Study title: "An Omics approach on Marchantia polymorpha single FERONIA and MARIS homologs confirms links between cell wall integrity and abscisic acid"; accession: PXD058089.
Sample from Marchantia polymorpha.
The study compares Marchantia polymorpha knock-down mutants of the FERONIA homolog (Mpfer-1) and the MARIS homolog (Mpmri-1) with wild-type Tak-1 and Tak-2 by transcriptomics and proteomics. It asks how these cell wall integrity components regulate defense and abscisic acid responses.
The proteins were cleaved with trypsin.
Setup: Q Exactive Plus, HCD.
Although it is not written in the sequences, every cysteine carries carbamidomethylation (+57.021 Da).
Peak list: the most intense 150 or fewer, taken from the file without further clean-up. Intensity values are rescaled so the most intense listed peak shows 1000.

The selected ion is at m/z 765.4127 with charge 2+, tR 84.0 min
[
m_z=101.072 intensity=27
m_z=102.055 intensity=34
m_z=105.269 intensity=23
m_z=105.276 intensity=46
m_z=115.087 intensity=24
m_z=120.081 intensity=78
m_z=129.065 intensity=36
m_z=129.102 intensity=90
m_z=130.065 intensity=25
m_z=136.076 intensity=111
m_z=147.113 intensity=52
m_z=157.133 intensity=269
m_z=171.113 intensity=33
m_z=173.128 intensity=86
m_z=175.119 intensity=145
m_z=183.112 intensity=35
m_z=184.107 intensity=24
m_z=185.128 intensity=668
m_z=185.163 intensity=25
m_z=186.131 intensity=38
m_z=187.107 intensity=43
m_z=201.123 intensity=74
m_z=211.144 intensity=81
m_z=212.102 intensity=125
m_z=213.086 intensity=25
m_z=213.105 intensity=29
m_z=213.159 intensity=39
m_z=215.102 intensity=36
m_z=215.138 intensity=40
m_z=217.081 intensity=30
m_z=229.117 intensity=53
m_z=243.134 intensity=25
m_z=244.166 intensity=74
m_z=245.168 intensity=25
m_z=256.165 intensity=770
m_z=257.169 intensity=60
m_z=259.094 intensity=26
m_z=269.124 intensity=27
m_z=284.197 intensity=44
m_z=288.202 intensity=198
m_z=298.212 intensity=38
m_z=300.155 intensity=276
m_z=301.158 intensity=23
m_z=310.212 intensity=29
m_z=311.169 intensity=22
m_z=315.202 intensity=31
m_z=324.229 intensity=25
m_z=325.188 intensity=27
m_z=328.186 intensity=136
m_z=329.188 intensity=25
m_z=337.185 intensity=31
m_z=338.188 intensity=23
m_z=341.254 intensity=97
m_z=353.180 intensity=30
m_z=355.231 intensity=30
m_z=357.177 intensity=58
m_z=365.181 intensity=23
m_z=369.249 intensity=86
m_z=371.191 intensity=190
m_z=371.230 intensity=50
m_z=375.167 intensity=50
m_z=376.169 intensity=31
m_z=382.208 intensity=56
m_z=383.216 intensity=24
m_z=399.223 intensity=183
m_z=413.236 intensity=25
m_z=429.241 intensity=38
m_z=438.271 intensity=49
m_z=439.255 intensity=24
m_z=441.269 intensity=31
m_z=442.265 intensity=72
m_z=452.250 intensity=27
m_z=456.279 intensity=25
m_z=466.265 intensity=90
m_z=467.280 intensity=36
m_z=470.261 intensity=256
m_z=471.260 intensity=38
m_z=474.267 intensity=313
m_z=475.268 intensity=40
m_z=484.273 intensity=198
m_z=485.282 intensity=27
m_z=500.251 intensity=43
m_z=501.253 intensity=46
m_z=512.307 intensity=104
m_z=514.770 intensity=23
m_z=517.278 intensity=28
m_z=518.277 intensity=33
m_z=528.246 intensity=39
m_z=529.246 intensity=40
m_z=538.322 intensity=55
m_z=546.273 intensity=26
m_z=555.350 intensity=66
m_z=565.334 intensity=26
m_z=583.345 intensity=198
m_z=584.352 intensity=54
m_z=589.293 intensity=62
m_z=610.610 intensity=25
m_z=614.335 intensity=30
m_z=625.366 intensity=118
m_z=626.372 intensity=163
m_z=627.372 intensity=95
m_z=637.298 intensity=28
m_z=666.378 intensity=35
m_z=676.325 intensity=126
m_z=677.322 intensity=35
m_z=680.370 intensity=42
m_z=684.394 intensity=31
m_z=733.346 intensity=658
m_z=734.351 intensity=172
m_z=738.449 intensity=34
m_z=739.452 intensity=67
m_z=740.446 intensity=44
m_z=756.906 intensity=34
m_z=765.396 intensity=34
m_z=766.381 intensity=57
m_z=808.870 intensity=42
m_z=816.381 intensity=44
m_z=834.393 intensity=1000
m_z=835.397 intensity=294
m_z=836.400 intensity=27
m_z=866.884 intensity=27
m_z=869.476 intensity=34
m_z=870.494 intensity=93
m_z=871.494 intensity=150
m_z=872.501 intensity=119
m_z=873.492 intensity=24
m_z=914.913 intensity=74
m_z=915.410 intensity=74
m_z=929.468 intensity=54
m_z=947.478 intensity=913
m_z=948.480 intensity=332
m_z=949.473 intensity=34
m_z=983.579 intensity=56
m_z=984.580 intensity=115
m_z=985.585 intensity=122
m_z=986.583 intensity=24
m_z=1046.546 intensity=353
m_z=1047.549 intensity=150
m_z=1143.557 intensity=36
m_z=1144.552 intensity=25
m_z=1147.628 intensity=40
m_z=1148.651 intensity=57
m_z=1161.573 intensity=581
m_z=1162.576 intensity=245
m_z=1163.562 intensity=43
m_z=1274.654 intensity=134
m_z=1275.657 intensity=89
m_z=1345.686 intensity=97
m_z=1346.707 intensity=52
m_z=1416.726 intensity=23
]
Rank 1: LAALDVLTGSDGEIR, probability 0.99
Modified residues: none
Theoretical neutral mass: 1528.8097 Da
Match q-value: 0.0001
From protein: Peroxidase (AXG93_2632s1070, A0A176VWY9)
Location: 281-295
Species: Marchantia polymorpha
Peak labels: y1 175.119, y2 288.202, y4 474.267, y5 589.293, y6 676.325, y7 733.346, y8 834.393, y9 947.478, y10 1046.546, y11 1161.573, y12 1274.654, y13 1345.686, y14 1416.726, b2 185.128, b3 256.165, b4 369.249, b5 484.273, b6 583.345, y8-H2O 816.381, y9-H2O 929.468, y10-H2O++ 514.770, y11-H2O 1143.557, b5-H2O 466.265, b6-H2O 565.334, a2 157.133, a4 341.254, a5 456.279, a6 555.350, internal-VL-CO 185.163, internal-DV-CO 187.107, internal-LD-CO 201.123, internal-VL 213.159, internal-DV 215.102, internal-LT 215.138, internal-LD 229.117, internal-EI 243.134, internal-ALD 300.155, internal-LDV 328.186, internal-AALD 371.191, internal-VLTG 371.230, internal-ALDV 399.223, internal-LDVL 441.269, imm(E) 102.055, b2 13C 186.131, b3 13C 257.169, internal-ALD 13C 301.158, internal-LDV 13C 329.188, y4 13C 475.268, b6 13C 584.352, y6 13C 677.322, y7 13C 734.351, y8 13C 835.397, y8 13C2 836.400, y9 13C 948.480, y10 13C 1047.549, y11-H2O 13C 1144.552, y11 13C 1162.576, y12 13C 1275.657
Looks chimeric with: LGPNYLMLPVNAPK, 2+, precursor 763.92. Ions: y1 147.113, b2 171.113, y2 244.166, y3 315.202, b4 382.208, y6 625.366, y7 738.449